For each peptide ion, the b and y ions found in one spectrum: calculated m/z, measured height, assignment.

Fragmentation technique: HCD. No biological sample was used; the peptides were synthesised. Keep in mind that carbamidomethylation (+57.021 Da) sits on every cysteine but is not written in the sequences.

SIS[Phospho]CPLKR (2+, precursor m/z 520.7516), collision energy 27
mz=175.119 int=54 [y1]
mz=201.123 int=39 [b2]
mz=303.214 int=10 [y2]
mz=337.194 int=20 [y5^2]
mz=368.122 int=7 [b3]
mz=420.694 int=30 [y6^2]
mz=513.351 int=100 [y4]
mz=673.381 int=85 [y5]
mz=840.380 int=39 [y6]

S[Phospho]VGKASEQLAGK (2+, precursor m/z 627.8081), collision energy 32
mz=147.113 int=17 [y1]
mz=204.134 int=58 [y2]
mz=267.074 int=3 [b2]
mz=275.171 int=41 [y3]
mz=324.096 int=2 [b3]
mz=388.255 int=14 [y4]
mz=434.184 int=1 [b8^2]
mz=466.264 int=33 [y9^2]
mz=494.775 int=52 [y10^2]
mz=516.314 int=11 [y5]
mz=523.228 int=1 [b5]
mz=645.357 int=10 [y6]
mz=732.389 int=48 [y7]
mz=803.426 int=100 [y8]
mz=867.361 int=5 [b8]
mz=931.521 int=26 [y9]
mz=980.445 int=2 [b9]
mz=988.542 int=20 [y10]

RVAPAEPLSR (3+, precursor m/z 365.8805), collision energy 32
mz=175.119 int=15 [y1]
mz=212.637 int=2 [b4^2]
mz=236.648 int=25 [y4^2]
mz=256.177 int=4 [b2]
mz=262.151 int=19 [y2]
mz=327.214 int=79 [b3]
mz=375.235 int=33 [y3]
mz=424.267 int=3 [b4]
mz=472.288 int=100 [y4]
mz=495.304 int=70 [b5]
mz=601.330 int=4 [y5]
mz=624.346 int=17 [b6]
mz=672.367 int=2 [y6]

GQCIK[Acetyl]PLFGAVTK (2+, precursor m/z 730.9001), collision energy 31
mz=147.113 int=3 [y1]
mz=186.087 int=15 [b2]
mz=248.160 int=7 [y2]
mz=346.118 int=29 [b3]
mz=347.229 int=4 [y3]
mz=418.266 int=3 [y4]
mz=459.202 int=5 [b4]
mz=475.287 int=11 [y5]
mz=501.803 int=5 [y9^2]
mz=622.356 int=13 [y6]
mz=629.308 int=3 [b5]
mz=638.360 int=5 [y11^2]
mz=735.440 int=3 [y7]
mz=832.493 int=100 [y8]
mz=1002.598 int=47 [y9]
mz=1115.682 int=13 [y10]
mz=1275.713 int=13 [y11]

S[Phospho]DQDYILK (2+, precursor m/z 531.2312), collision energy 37
mz=147.113 int=100 [y1]
mz=260.197 int=60 [y2]
mz=373.281 int=11 [y3]
mz=536.344 int=16 [y4]
mz=651.371 int=27 [y5]
mz=779.430 int=8 [y6]

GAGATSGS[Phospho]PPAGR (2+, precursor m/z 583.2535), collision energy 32
mz=129.066 int=10 [b2]
mz=175.119 int=6 [y1]
mz=186.087 int=35 [b3]
mz=257.124 int=12 [b4]
mz=303.178 int=4 [y3]
mz=358.172 int=5 [b5]
mz=400.230 int=8 [y4]
mz=455.195 int=7 [y9^2]
mz=497.283 int=100 [y5]
mz=664.281 int=5 [y6]
mz=721.303 int=18 [y7]
mz=808.335 int=36 [y8]
mz=909.383 int=35 [y9]
mz=1037.441 int=5 [y11]

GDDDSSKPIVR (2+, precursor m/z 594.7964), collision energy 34
mz=173.056 int=13 [b2]
mz=175.119 int=22 [y1]
mz=274.187 int=6 [y2]
mz=288.083 int=10 [b3]
mz=306.713 int=2 [y5^2]
mz=387.271 int=3 [y3]
mz=393.745 int=13 [y7^2]
mz=403.110 int=7 [b4]
mz=451.259 int=15 [y8^2]
mz=484.324 int=100 [y4]
mz=490.142 int=5 [b5]
mz=508.772 int=25 [y9^2]
mz=566.286 int=7 [y10^2]
mz=577.174 int=2 [b6]
mz=612.419 int=18 [y5]
mz=699.451 int=30 [y6]
mz=786.483 int=22 [y7]
mz=901.510 int=8 [y8]
mz=915.405 int=2 [b9]
mz=1014.474 int=2 [b10]
mz=1016.537 int=7 [y9]